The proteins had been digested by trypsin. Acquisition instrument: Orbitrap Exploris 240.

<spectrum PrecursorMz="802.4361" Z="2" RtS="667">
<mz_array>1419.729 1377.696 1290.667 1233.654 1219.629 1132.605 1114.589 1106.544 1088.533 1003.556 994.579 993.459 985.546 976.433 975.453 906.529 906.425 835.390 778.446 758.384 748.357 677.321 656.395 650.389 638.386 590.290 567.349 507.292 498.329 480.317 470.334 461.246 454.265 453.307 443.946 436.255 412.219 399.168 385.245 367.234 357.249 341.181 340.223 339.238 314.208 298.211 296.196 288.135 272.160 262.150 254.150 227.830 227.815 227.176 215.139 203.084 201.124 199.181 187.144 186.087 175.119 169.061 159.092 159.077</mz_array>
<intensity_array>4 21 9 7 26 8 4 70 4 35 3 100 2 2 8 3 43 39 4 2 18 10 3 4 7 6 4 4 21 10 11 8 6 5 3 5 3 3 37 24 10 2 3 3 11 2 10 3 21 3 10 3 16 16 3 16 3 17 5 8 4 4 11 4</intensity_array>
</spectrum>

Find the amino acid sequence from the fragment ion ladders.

The precursor is at m/z 802.4361, its charge is 2+, and its neutral mass is 1602.858 Da.

y ladder (C-terminus first), start = water + proton (19.018):
y1 175.119: +156.101 = R
y2 262.150: +87.031 = S
y4 461.246: +199.096 = a gap that fits A + Q (order open)
y5 590.290: +129.044 = E
y6 677.321: +87.031 = S
y7 748.357: +71.036 = A
y8 835.390: +87.033 = S
y9 906.425: +71.035 = A
y10 993.459: +87.034 = S
y11 1106.544: +113.085 = L/I
y12 1219.629: +113.085 = L/I
y13 1290.667: +71.038 = A
y14 1377.696: +87.029 = S
From: last y ion; to: whole peptide (MH+); difference: 226.17 = maybe L/I + L/I

Stepping through the b ions from the N-terminus, beginning from a proton (1.007):
b2 227.176: +226.169 = maybe L/I + L/I
b3 314.208: +87.032 = S
b4 385.245: +71.037 = A
b5 498.329: +113.084 = L/I

What the steps support is [226.169 Da]SALLSASASE[199.096 Da]SR; they leave the rest open. L is written for L/I.

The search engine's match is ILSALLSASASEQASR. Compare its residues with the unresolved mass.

- IL: calculated 226.168, observed 226.169
- QA: calculated 199.096, observed 199.096
Its calculated mass is 1602.858 Da, and the precursor gives 1602.858.

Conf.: high
Matched peaks:
159.08	int(SA)
175.12	y1
199.18	a2
201.12	int(LS)
227.18	b2
254.15	int(LSA-H2O)
262.15	y2
272.16	int(LSA)
296.20	b3-H2O
298.21	int(ALL)
314.21	b3
357.25	a4
367.23	b4-H2O
385.25	b4
461.25	y4
470.33	a5
480.32	b5-H2O
498.33	b5
590.29	y5
677.32	y6
748.36	y7
835.39	y8
906.43	y9
975.45	y10-H2O
976.43	y10-NH3
993.46	y10
1088.53	y11-H2O
1106.54	y11
1219.63	y12
1290.67	y13
1377.70	y14